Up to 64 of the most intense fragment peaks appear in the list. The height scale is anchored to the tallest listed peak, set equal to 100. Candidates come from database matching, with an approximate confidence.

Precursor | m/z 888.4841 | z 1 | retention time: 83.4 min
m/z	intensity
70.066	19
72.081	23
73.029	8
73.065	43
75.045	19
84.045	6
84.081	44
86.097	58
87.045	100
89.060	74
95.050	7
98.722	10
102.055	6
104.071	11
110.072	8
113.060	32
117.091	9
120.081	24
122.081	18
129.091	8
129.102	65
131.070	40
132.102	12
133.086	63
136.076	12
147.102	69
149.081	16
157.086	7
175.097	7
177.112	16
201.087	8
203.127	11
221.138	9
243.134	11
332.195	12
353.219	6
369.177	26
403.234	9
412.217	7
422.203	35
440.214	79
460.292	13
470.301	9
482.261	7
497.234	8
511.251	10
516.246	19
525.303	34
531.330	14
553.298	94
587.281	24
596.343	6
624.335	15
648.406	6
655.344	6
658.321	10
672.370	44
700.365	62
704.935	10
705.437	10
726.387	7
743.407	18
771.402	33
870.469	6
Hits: {"[-17.0265]-QEKALFAV": "confident"}
Chemical formula: C42H65N9O12
Precursor error: +1.8 ppm
Share of listed intensity explained: 42%
Backbone bonds with an ion: 6 of 7
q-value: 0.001
From protein: Cleavage and polyadenylation specificity factor subunit 5 (NUDT21, O43809)
Location: 180-187
Species: Homo sapiens
Order not shown by the fragments: Q1-E2
Fragment ions:
immonium V	72.081
a(1)	84.045
immonium K-NH3	84.081
immonium L/I	86.097
immonium E	102.055
immonium F	120.081
internal-ALF	332.195
b(3)	369.177
internal-ALFA	403.234
a(4)	412.217
b(4)-H2O	422.203
b(4)	440.214
internal-KALF	460.292
a(5)	525.303
b(5)	553.298
y(6)	648.406
a(6)	672.370
b(6)	700.365
a(7)	743.407
b(7)	771.402
precursor-H2O	870.469

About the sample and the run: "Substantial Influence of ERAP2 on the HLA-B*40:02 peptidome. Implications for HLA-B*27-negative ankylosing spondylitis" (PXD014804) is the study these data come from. Sample: Homo sapiens. The sample: strain: HMy2.C1R transfected with HLA-B*40:02; material: B lymphoblastoid cells; extract: HLA class I-bound peptides (W6/32 immunoaffinity, acid elution). Protease treatment was omitted before the peptides were measured. For these measurements the instrument was Q Exactive and fragmentation was done by HCD.